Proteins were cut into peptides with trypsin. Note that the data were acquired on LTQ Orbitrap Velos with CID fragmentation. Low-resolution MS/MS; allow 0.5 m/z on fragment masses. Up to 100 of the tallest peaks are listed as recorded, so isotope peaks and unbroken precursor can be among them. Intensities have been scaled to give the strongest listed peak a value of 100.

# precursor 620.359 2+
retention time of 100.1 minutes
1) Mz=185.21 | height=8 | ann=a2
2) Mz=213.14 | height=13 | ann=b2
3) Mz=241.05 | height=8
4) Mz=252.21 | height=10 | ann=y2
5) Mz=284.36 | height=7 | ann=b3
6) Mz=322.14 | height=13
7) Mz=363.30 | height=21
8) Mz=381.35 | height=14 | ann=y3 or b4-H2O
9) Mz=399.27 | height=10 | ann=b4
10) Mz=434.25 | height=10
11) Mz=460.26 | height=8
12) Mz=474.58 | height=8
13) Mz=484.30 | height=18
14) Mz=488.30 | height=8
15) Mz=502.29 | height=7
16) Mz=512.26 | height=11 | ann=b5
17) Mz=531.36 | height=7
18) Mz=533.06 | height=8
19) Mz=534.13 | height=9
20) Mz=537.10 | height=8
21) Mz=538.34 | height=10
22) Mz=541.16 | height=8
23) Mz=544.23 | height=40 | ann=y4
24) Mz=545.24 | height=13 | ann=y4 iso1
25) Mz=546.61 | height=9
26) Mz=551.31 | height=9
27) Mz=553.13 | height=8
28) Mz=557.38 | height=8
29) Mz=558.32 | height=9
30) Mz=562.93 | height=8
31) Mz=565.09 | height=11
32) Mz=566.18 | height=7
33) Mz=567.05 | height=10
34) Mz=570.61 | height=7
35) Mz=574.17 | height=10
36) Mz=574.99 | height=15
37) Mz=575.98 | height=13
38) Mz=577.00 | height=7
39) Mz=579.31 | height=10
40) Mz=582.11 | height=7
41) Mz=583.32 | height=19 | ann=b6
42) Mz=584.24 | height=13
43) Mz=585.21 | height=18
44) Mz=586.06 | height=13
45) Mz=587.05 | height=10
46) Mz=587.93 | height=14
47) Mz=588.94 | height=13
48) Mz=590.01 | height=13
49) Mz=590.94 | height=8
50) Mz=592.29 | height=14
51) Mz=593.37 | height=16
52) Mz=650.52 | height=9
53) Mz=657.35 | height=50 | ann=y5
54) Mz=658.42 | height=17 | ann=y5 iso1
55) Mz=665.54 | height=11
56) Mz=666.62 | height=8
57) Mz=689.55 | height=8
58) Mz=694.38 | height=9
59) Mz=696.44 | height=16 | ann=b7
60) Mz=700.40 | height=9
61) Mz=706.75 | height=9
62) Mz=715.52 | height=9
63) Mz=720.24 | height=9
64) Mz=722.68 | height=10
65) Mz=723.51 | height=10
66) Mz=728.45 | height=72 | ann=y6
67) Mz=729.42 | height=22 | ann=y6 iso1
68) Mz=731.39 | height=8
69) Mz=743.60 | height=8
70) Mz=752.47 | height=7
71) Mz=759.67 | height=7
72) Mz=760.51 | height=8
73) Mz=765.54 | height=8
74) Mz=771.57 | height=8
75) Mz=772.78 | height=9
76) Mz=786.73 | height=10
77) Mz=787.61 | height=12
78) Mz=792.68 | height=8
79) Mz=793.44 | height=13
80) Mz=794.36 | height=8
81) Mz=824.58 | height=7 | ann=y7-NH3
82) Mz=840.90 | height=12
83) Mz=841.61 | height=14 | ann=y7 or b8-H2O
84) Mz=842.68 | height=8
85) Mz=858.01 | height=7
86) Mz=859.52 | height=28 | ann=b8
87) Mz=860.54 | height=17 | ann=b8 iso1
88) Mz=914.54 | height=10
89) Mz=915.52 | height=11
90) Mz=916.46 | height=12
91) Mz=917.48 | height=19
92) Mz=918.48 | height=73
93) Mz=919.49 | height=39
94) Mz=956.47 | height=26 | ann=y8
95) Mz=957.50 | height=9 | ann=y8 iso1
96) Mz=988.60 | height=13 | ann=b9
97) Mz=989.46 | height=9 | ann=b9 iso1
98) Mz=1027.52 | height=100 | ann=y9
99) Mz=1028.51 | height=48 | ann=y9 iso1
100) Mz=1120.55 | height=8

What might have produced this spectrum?
  VLADLAIYEPK[Label:13C(6)15N(2)]	firm, 99%